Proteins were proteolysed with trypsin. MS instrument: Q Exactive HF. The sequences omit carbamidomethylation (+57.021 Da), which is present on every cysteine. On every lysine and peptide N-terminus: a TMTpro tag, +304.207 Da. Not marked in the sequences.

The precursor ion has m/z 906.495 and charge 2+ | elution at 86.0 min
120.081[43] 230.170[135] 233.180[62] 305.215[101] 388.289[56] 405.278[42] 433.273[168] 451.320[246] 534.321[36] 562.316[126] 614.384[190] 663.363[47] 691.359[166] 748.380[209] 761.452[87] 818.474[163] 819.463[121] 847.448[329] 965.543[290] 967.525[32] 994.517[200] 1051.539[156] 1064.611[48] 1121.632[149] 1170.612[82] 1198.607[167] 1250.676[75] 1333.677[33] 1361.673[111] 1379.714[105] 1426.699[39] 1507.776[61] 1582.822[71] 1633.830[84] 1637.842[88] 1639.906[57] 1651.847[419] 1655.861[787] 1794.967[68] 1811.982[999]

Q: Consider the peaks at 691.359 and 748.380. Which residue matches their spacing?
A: The step is 57.021; glycine (G) has residue mass 57.021 and matches it.

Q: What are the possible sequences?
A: QEEGVFGFYK
Probability correct: 99%
Other possibilities: none close

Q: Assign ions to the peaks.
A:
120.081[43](imm. F) 230.170[135](unassigned) 233.180[62](unassigned) 305.215[101](tag ion) 388.289[56](unassigned) 405.278[42](a1) 433.273[168](b1) 451.320[246](y1) 534.321[36](a2) 562.316[126](b2) 614.384[190](y2) 663.363[47](a3) 691.359[166](b3) 748.380[209](b4) 761.452[87](y3) 818.474[163](y4) 819.463[121](unassigned) 847.448[329](b5) 965.543[290](y5) 967.525[32](unassigned) 994.517[200](b6) 1051.539[156](b7) 1064.611[48](y6) 1121.632[149](y7) 1170.612[82](a8) 1198.607[167](b8) 1250.676[75](y8) 1333.677[33](a9) 1361.673[111](b9) 1379.714[105](y9) 1426.699[39](unassigned) 1507.776[61](unassigned) 1582.822[71](unassigned) 1633.830[84](unassigned) 1637.842[88](unassigned) 1639.906[57](unassigned) 1651.847[419](unassigned) 1655.861[787](unassigned) 1794.967[68](unassigned) 1811.982[999](prec)

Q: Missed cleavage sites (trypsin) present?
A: There are none.

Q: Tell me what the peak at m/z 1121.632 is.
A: The peak at m/z 1121.632 comes from y7, that is, the last 7 residues (GVFGFYK), charge 1+.

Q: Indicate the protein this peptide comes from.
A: Mitochondrial outer membrane protein SLC25A46 (Slc25a46, Q5EB62), residues 378 to 387.